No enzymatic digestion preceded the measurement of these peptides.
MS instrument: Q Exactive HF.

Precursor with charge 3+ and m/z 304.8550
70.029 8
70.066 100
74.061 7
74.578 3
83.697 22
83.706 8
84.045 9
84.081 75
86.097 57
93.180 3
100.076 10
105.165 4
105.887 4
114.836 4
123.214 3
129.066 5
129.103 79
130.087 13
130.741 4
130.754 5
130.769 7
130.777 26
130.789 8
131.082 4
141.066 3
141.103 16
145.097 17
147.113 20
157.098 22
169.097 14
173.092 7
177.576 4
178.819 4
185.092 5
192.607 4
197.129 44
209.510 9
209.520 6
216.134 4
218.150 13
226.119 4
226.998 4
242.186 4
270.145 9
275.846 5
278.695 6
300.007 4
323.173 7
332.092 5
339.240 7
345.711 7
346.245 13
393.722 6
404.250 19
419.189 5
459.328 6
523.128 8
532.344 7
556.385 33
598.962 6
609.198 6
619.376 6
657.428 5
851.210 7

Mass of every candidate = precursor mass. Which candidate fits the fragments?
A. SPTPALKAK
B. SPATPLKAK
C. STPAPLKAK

The answer is B. The matched b and y ions number 6 for A, 9 for B and 7 for C.

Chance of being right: 99%
Explained peaks: y1 147.113, y1++ 74.061, y2 218.150, y3 346.245, y4 459.328, y5 556.385, y5++ 278.695, y6 657.428, y8+++ 275.846, b2 185.092, y1-H2O 129.103, y1-NH3 130.087, a2 157.098, internal PAT 270.145, internal PLK 339.240, imm P 70.066, imm K-NH3 84.081, imm L/I 86.097